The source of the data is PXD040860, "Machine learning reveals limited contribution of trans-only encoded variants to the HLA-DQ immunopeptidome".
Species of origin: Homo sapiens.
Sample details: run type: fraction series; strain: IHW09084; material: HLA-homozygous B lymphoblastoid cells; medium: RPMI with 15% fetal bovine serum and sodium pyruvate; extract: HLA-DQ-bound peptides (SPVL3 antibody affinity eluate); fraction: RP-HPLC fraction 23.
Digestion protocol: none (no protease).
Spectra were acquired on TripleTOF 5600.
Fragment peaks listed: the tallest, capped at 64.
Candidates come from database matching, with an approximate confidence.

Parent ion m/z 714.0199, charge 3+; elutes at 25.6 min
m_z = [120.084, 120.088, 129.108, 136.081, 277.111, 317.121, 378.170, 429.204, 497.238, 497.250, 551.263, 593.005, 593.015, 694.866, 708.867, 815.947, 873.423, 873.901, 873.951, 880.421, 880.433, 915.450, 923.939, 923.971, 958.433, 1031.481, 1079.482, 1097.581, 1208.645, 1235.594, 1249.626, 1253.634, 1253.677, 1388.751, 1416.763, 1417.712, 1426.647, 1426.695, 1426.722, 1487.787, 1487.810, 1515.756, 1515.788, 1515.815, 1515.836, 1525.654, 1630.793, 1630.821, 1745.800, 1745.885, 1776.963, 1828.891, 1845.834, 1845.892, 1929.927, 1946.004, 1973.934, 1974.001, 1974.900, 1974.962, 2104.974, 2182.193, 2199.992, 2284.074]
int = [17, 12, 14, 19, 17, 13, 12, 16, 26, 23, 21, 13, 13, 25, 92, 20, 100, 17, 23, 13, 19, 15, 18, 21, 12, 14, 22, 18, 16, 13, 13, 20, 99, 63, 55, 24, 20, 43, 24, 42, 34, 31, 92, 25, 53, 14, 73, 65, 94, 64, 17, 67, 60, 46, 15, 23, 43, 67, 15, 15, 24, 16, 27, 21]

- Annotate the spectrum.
  y16²⁺ 915.450, b5 497.250, b10 1097.581, b12 1253.677, b13 1416.763, b13²⁺ 708.867, b14 1515.815, b15 1630.821, b16 1745.885, b16²⁺ 873.423, b17²⁺ 923.971, b18 1974.962, y3-NH3 378.170, b8-NH3 880.433, b17-H2O 1828.891, a13 1388.751, a14 1487.810

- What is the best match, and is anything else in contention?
  PGRGEPRFISVGYVDDTQF [confident, 99%]

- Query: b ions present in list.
  b5, b10, b12, b13, b14, b15, b16, b17 and b18.